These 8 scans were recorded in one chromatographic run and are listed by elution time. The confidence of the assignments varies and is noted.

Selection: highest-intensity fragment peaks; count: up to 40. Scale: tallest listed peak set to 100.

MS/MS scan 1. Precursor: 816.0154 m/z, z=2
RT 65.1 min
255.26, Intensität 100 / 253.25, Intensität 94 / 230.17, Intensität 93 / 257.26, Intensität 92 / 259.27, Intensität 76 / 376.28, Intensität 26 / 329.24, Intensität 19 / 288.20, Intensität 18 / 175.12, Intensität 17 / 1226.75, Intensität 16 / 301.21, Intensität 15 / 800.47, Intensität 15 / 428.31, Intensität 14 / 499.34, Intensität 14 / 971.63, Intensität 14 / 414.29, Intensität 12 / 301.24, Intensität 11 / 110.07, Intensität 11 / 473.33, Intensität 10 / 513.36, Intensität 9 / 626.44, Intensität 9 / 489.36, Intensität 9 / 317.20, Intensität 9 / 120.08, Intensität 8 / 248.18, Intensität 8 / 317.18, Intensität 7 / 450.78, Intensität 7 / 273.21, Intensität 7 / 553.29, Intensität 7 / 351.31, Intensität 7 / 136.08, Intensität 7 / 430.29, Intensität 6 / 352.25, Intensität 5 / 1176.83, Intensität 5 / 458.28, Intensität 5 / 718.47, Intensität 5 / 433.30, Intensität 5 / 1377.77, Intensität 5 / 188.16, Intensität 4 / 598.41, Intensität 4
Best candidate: (tmt)-VVAVSDITGAIK(tmt) (probable)
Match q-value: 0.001
Peak assignments:
255.26, Intensität 100 <?> / 253.25, Intensität 94 <?> / 230.17, Intensität 93 <whole tag> / 257.26, Intensität 92 <?> / 259.27, Intensität 76 <?> / 376.28, Intensität 26 <y1+> / 329.24, Intensität 19 <b1+> / 288.20, Intensität 18 <?> / 175.12, Intensität 17 <?> / 1226.75, Intensität 16 <?> / 301.21, Intensität 15 <?> / 800.47, Intensität 15 <b6+> / 428.31, Intensität 14 <b2+> / 499.34, Intensität 14 <b3+> / 971.63, Intensität 14 <?> / 414.29, Intensität 12 <?> / 301.24, Intensität 11 <a1+> / 110.07, Intensität 11 <?> / 473.33, Intensität 10 <?> / 513.36, Intensität 9 <?> / 626.44, Intensität 9 <?> / 489.36, Intensität 9 <y2+> / 317.20, Intensität 9 <?> / 120.08, Intensität 8 <?> / 248.18, Intensität 8 <?> / 317.18, Intensität 7 <?> / 450.78, Intensität 7 <?> / 273.21, Intensität 7 <?> / 553.29, Intensität 7 <?> / 351.31, Intensität 7 <?> / 136.08, Intensität 7 <?> / 430.29, Intensität 6 <?> / 352.25, Intensität 5 <?> / 1176.83, Intensität 5 <?> / 458.28, Intensität 5 <?> / 718.47, Intensität 5 <y5+> / 433.30, Intensität 5 <?> / 1377.77, Intensität 5 <?> / 188.16, Intensität 4 <?> / 598.41, Intensität 4 <b4+>

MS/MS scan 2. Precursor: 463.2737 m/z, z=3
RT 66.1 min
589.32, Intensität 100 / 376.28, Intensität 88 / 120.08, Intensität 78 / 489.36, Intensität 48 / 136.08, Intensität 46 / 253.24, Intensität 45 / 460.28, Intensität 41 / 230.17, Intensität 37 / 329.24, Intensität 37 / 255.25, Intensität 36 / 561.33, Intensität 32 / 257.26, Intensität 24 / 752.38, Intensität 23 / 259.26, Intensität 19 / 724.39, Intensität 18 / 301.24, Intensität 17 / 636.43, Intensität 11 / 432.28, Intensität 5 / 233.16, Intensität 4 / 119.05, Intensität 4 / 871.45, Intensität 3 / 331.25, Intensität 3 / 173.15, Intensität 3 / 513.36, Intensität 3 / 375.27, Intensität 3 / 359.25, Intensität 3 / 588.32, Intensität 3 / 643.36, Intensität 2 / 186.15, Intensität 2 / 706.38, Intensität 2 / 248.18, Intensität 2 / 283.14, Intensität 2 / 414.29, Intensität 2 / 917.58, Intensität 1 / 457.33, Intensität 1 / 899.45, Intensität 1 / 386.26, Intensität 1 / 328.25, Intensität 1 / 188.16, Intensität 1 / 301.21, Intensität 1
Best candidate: (tmt)-VMEYFIK(tmt) (confident)
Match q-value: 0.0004
Peak assignments:
589.32, Intensität 100 <b3+> / 376.28, Intensität 88 <y1+> / 120.08, Intensität 78 <imm(F)> / 489.36, Intensität 48 <y2+> / 136.08, Intensität 46 <imm(Y)> / 253.24, Intensität 45 <?> / 460.28, Intensität 41 <b2+> / 230.17, Intensität 37 <whole tag> / 329.24, Intensität 37 <b1+> / 255.25, Intensität 36 <?> / 561.33, Intensität 32 <a3+> / 257.26, Intensität 24 <?> / 752.38, Intensität 23 <b4+> / 259.26, Intensität 19 <?> / 724.39, Intensität 18 <a4+> / 301.24, Intensität 17 <a1+> / 636.43, Intensität 11 <y3+> / 432.28, Intensität 5 <a2+> / 233.16, Intensität 4 <?> / 119.05, Intensität 4 <?> / 871.45, Intensität 3 <a5+> / 331.25, Intensität 3 <?> / 173.15, Intensität 3 <?> / 513.36, Intensität 3 <?> / 375.27, Intensität 3 <?> / 359.25, Intensität 3 <y1-NH3+> / 588.32, Intensität 3 <?> / 643.36, Intensität 2 <?> / 186.15, Intensität 2 <?> / 706.38, Intensität 2 <?> / 248.18, Intensität 2 <?> / 283.14, Intensität 2 <?> / 414.29, Intensität 2 <?> / 917.58, Intensität 1 <?> / 457.33, Intensität 1 <?> / 899.45, Intensität 1 <b5+> / 386.26, Intensität 1 <?> / 328.25, Intensität 1 <?> / 188.16, Intensität 1 <?> / 301.21, Intensität 1 <?>

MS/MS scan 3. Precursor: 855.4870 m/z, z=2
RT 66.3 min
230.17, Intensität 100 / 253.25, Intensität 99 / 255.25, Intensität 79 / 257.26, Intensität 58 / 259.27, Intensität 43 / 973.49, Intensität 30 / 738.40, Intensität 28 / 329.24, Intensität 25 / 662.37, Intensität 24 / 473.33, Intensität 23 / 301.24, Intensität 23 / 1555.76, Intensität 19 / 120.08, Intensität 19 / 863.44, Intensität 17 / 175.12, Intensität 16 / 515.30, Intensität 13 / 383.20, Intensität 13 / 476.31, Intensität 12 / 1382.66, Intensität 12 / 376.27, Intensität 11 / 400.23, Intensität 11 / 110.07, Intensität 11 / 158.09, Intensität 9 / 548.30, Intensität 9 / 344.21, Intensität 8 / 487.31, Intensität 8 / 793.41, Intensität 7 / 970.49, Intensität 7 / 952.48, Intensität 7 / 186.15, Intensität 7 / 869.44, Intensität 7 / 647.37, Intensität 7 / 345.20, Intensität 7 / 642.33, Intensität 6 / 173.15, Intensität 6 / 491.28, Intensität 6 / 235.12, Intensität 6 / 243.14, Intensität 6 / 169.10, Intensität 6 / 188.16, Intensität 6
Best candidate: (tmt)-NFGVTDFINPK(tmt) (probable)
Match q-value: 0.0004
Peak assignments:
230.17, Intensität 100 <whole tag> / 253.25, Intensität 99 <?> / 255.25, Intensität 79 <?> / 257.26, Intensität 58 <?> / 259.27, Intensität 43 <?> / 973.49, Intensität 30 <?> / 738.40, Intensität 28 <?> / 329.24, Intensität 25 <?> / 662.37, Intensität 24 <?> / 473.33, Intensität 23 <y2+> / 301.24, Intensität 23 <?> / 1555.76, Intensität 19 <?> / 120.08, Intensität 19 <imm(F)> / 863.44, Intensität 17 <b6+> / 175.12, Intensität 16 <?> / 515.30, Intensität 13 <?> / 383.20, Intensität 13 <?> / 476.31, Intensität 12 <?> / 1382.66, Intensität 12 <?> / 376.27, Intensität 11 <y1+> / 400.23, Intensität 11 <?> / 110.07, Intensität 11 <?> / 158.09, Intensität 9 <?> / 548.30, Intensität 9 <b3+> / 344.21, Intensität 8 <b1+> / 487.31, Intensität 8 <?> / 793.41, Intensität 7 <?> / 970.49, Intensität 7 <?> / 952.48, Intensität 7 <?> / 186.15, Intensität 7 <?> / 869.44, Intensität 7 <?> / 647.37, Intensität 7 <b4+> / 345.20, Intensität 7 <?> / 642.33, Intensität 6 <?> / 173.15, Intensität 6 <?> / 491.28, Intensität 6 <b2+> / 235.12, Intensität 6 <?> / 243.14, Intensität 6 <?> / 169.10, Intensität 6 <?> / 188.16, Intensität 6 <?>
Probable second peptide in the scan: (tmt)-VFFDMTVGGQPAGR (2+, m/z 855.95): y1+ 175.12, y4+ 400.23, b2+ 476.31, y7+ 642.33, b4+ 738.40, b5+ 869.44, b6+ 970.49, y10+ 973.49, y13+ 1382.66

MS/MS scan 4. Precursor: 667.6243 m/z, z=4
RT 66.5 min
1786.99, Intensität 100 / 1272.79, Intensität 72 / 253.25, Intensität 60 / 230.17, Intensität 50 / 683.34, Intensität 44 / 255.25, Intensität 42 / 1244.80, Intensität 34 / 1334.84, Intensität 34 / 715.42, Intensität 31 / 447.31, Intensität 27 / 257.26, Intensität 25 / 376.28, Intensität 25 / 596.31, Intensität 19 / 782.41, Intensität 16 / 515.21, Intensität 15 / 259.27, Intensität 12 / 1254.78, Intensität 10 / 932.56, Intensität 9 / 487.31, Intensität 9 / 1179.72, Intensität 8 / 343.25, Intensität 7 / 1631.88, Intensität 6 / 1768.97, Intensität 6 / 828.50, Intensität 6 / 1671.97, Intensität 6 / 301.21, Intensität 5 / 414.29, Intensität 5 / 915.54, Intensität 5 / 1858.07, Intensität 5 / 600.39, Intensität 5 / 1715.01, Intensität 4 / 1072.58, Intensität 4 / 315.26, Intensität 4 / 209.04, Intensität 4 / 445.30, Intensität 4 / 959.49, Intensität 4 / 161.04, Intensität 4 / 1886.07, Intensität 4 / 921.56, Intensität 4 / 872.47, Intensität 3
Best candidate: [+229.1629]-LGSLDLSK[+229.1629]PTSNDVVSC[+45.9877]AK[+229.1629] (probable)
Peak assignments:
1786.99, Intensität 100 <b13+> / 1272.79, Intensität 72 <b8+> / 253.25, Intensität 60 <?> / 230.17, Intensität 50 <whole tag> / 683.34, Intensität 44 <y4+> / 255.25, Intensität 42 <?> / 1244.80, Intensität 34 <a8+> / 1334.84, Intensität 34 <?> / 715.42, Intensität 31 <b5+> / 447.31, Intensität 27 <y2+> / 257.26, Intensität 25 <?> / 376.28, Intensität 25 <y1+> / 596.31, Intensität 19 <y3+> / 782.41, Intensität 16 <y5+> / 515.21, Intensität 15 <PTSND internal> / 259.27, Intensität 12 <?> / 1254.78, Intensität 10 <b8-H2O+> / 932.56, Intensität 9 <?> / 487.31, Intensität 9 <b3+> / 1179.72, Intensität 8 <?> / 343.25, Intensität 7 <b1+> / 1631.88, Intensität 6 <?> / 1768.97, Intensität 6 <b13-H2O+> / 828.50, Intensität 6 <b6+> / 1671.97, Intensität 6 <b12+> / 301.21, Intensität 5 <?> / 414.29, Intensität 5 <?> / 915.54, Intensität 5 <b7+> / 1858.07, Intensität 5 <a14+> / 600.39, Intensität 5 <b4+> / 1715.01, Intensität 4 <?> / 1072.58, Intensität 4 <?> / 315.26, Intensität 4 <a1+> / 209.04, Intensität 4 <?> / 445.30, Intensität 4 <SK[+229.1629] internal> / 959.49, Intensität 4 <?> / 161.04, Intensität 4 <?> / 1886.07, Intensität 4 <b14+> / 921.56, Intensität 4 <?> / 872.47, Intensität 3 <?>

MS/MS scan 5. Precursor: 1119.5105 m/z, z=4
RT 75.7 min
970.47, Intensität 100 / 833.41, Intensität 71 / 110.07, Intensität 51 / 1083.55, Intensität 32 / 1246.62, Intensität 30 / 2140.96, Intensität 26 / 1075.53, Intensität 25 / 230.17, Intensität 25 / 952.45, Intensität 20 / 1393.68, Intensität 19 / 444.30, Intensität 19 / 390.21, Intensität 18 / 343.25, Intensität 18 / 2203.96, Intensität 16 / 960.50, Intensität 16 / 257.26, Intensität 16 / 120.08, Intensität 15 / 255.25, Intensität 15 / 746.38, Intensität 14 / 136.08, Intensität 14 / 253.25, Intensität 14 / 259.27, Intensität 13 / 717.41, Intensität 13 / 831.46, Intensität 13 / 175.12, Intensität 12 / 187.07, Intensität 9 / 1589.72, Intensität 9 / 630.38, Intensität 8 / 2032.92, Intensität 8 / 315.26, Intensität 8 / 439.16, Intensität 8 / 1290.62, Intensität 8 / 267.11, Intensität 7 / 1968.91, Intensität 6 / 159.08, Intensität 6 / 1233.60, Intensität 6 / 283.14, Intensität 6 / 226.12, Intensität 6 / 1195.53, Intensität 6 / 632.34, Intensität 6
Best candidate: [+229.1629]-LTWSNEDGTGTM[+15.9949]DIHEGDVC[+45.9877]SLGEGSVFYIHSNLESQR (probable)
Peak assignments:
970.47, Intensität 100 <y8+> / 833.41, Intensität 71 <y7+> / 110.07, Intensität 51 <imm(H)> / 1083.55, Intensität 32 <y9+> / 1246.62, Intensität 30 <y10+> / 2140.96, Intensität 26 <b18-CH4SO+> / 1075.53, Intensität 25 <b7+> / 230.17, Intensität 25 <whole tag> / 952.45, Intensität 20 <?> / 1393.68, Intensität 19 <y11+> / 444.30, Intensität 19 <b2+> / 390.21, Intensität 18 <y3+> / 343.25, Intensität 18 <b1+> / 2203.96, Intensität 16 <?> / 960.50, Intensität 16 <b6+> / 257.26, Intensität 16 <?> / 120.08, Intensität 15 <imm(F)> / 255.25, Intensität 15 <?> / 746.38, Intensität 14 <y6+> / 136.08, Intensität 14 <imm(Y)> / 253.25, Intensität 14 <?> / 259.27, Intensität 13 <?> / 717.41, Intensität 13 <b4+> / 831.46, Intensität 13 <b5+> / 175.12, Intensität 12 <y1+> / 187.07, Intensität 9 <EG internal> / 1589.72, Intensität 9 <b13-CH4SO+> / 630.38, Intensität 8 <b3+> / 2032.92, Intensität 8 <b16+> / 315.26, Intensität 8 <a1+> / 439.16, Intensität 8 <HEGD internal> / 1290.62, Intensität 8 <b10+> / 267.11, Intensität 7 <HE internal> / 1968.91, Intensität 6 <b16-CH4SO+> / 159.08, Intensität 6 <?> / 1233.60, Intensität 6 <b9+> / 283.14, Intensität 6 <?> / 226.12, Intensität 6 <?> / 1195.53, Intensität 6 <?> / 632.34, Intensität 6 <y5+>

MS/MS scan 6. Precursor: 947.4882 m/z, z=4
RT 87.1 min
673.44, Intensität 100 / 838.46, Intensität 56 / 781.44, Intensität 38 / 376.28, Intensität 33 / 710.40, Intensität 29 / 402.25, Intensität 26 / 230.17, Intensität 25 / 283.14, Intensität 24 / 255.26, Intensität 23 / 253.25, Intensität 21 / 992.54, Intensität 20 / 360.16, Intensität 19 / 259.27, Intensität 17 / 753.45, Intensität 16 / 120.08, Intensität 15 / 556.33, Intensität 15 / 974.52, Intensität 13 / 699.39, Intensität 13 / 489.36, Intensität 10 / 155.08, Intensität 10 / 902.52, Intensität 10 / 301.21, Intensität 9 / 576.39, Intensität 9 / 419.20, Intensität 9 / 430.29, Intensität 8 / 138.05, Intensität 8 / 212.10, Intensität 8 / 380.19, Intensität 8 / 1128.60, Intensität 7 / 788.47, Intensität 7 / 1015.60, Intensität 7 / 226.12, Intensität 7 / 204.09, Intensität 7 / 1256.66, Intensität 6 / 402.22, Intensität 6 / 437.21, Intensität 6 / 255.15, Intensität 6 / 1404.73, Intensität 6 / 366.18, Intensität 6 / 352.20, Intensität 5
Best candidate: (tmt)-ATPGPGAGPGPGAGFPANPFDFSAM(ox)SGLLNDPSIK(tmt) (probable)
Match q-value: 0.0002
Peak assignments:
673.44, Intensität 100 <y4+> / 838.46, Intensität 56 <b8+> / 781.44, Intensität 38 <b7+> / 376.28, Intensität 33 <y1+> / 710.40, Intensität 29 <b6+> / 402.25, Intensität 26 <b2+> / 230.17, Intensität 25 <whole tag> / 283.14, Intensität 24 <PAN internal> / 255.26, Intensität 23 <?> / 253.25, Intensität 21 <?> / 992.54, Intensität 20 <b10+> / 360.16, Intensität 19 <PFD internal> / 259.27, Intensität 17 <?> / 753.45, Intensität 16 <a7+> / 120.08, Intensität 15 <imm(F)> / 556.33, Intensität 15 <b4+> / 974.52, Intensität 13 <b10-H2O+> / 699.39, Intensität 13 <?> / 489.36, Intensität 10 <y2+> / 155.08, Intensität 10 <PG internal> / 902.52, Intensität 10 <y6+> / 301.21, Intensität 9 <b1+> / 576.39, Intensität 9 <y3+> / 419.20, Intensität 9 <?> / 430.29, Intensität 8 <?> / 138.05, Intensität 8 <?> / 212.10, Intensität 8 <NP internal> / 380.19, Intensität 8 <PANP internal> / 1128.60, Intensität 7 <b12-H2O+> / 788.47, Intensität 7 <y5+> / 1015.60, Intensität 7 <y7+> / 226.12, Intensität 7 <PGA internal> / 204.09, Intensität 7 <?> / 1256.66, Intensität 6 <b14-H2O+> / 402.22, Intensität 6 <?> / 437.21, Intensität 6 <PGPGAG internal> / 255.15, Intensität 6 <?> / 1404.73, Intensität 6 <?> / 366.18, Intensität 6 <?> / 352.20, Intensität 5 <?>

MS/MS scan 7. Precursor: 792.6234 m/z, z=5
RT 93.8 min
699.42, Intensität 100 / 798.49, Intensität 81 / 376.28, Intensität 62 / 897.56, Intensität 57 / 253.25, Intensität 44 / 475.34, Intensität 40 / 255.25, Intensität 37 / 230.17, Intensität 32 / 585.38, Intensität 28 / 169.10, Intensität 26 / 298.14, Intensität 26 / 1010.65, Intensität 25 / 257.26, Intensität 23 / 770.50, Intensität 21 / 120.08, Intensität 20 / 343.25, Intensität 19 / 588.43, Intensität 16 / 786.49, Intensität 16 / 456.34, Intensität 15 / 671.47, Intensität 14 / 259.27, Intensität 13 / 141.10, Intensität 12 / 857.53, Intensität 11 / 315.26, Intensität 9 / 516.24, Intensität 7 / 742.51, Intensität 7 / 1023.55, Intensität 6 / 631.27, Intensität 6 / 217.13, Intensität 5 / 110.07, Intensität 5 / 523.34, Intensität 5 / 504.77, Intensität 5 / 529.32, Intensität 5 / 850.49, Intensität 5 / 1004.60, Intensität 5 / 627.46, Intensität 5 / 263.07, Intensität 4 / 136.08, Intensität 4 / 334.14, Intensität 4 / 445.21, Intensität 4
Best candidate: (tmt)-HALASGEGAPFGVDIATGGIADSFANFVWEPAVVK(tmt) (possible)
Peak assignments:
699.42, Intensität 100 <?> / 798.49, Intensität 81 <?> / 376.28, Intensität 62 <y1+> / 897.56, Intensität 57 <?> / 253.25, Intensität 44 <?> / 475.34, Intensität 40 <y2+> / 255.25, Intensität 37 <?> / 230.17, Intensität 32 <whole tag> / 585.38, Intensität 28 <?> / 169.10, Intensität 26 <?> / 298.14, Intensität 26 <?> / 1010.65, Intensität 25 <?> / 257.26, Intensität 23 <?> / 770.50, Intensität 21 <?> / 120.08, Intensität 20 <imm(F)> / 343.25, Intensität 19 <?> / 588.43, Intensität 16 <?> / 786.49, Intensität 16 <?> / 456.34, Intensität 15 <?> / 671.47, Intensität 14 <?> / 259.27, Intensität 13 <?> / 141.10, Intensität 12 <?> / 857.53, Intensität 11 <?> / 315.26, Intensität 9 <?> / 516.24, Intensität 7 <?> / 742.51, Intensität 7 <y5+> / 1023.55, Intensität 6 <b9+> / 631.27, Intensität 6 <?> / 217.13, Intensität 5 <?> / 110.07, Intensität 5 <imm(H)> / 523.34, Intensität 5 <?> / 504.77, Intensität 5 <?> / 529.32, Intensität 5 <y7++> / 850.49, Intensität 5 <?> / 1004.60, Intensität 5 <?> / 627.46, Intensität 5 <?> / 263.07, Intensität 4 <?> / 136.08, Intensität 4 <?> / 334.14, Intensität 4 <?> / 445.21, Intensität 4 <?>
Probable second peptide in the scan: (tmt)-ILENVVLPAEFADM(ox)LVK(tmt) (3+, m/z 792.46): b2+ 456.34, b3+ 585.38, y3+ 588.43, b4+ 699.42, b5+ 798.49, y5+ 850.49, b6+ 897.56, b7+ 1010.65

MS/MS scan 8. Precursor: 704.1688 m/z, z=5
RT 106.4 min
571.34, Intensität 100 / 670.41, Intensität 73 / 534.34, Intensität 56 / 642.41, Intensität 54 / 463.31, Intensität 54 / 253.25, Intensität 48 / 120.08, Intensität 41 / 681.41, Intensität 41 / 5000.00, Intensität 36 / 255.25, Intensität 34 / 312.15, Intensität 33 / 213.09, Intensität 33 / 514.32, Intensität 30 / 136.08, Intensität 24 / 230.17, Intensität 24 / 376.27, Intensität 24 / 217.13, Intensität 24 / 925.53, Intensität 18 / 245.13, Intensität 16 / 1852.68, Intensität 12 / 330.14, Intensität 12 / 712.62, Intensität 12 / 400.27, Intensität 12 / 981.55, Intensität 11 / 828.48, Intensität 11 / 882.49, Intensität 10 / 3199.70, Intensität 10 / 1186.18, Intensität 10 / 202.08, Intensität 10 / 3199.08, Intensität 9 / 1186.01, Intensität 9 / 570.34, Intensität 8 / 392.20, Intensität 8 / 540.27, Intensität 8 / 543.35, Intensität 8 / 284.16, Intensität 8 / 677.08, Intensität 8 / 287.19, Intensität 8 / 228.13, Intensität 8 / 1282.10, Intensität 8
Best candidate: [+229.1629]-GLNGVPDVVEC[+45.9877]SYVQSNIISELPFFASK[+229.1629] (probable)
Peak assignments:
571.34, Intensität 100 <b4+> / 670.41, Intensität 73 <b5+> / 534.34, Intensität 56 <y3+> / 642.41, Intensität 54 <a5+> / 463.31, Intensität 54 <y2+> / 253.25, Intensität 48 <?> / 120.08, Intensität 41 <imm(F)> / 681.41, Intensität 41 <y4+> / 5000.00, Intensität 36 <?> / 255.25, Intensität 34 <?> / 312.15, Intensität 33 <VPD internal> / 213.09, Intensität 33 <PD internal> / 514.32, Intensität 30 <b3+> / 136.08, Intensität 24 <imm(Y)> / 230.17, Intensität 24 <whole tag> / 376.27, Intensität 24 <y1+> / 217.13, Intensität 24 <PF-CO internal> / 925.53, Intensität 18 <y6+> / 245.13, Intensität 16 <PF internal> / 1852.68, Intensität 12 <?> / 330.14, Intensität 12 <?> / 712.62, Intensität 12 <?> / 400.27, Intensität 12 <b2+> / 981.55, Intensität 11 <b8+> / 828.48, Intensität 11 <y5+> / 882.49, Intensität 10 <b7+> / 3199.70, Intensität 10 <?> / 1186.18, Intensität 10 <?> / 202.08, Intensität 10 <SN internal> / 3199.08, Intensität 9 <?> / 1186.01, Intensität 9 <?> / 570.34, Intensität 8 <?> / 392.20, Intensität 8 <PFF internal> / 540.27, Intensität 8 <PDVVE internal> / 543.35, Intensität 8 <a4+> / 284.16, Intensität 8 <?> / 677.08, Intensität 8 <?> / 287.19, Intensität 8 <b1+> / 228.13, Intensität 8 <LN internal> / 1282.10, Intensität 8 <?>

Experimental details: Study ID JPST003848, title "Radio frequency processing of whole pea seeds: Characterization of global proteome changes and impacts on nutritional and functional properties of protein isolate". Organism: Lathyrus oleraceus subsp. oleraceus. Experimental condition: material: seed protein isolate. Digestion: trypsin. Instrument of acquisition: Q Exactive.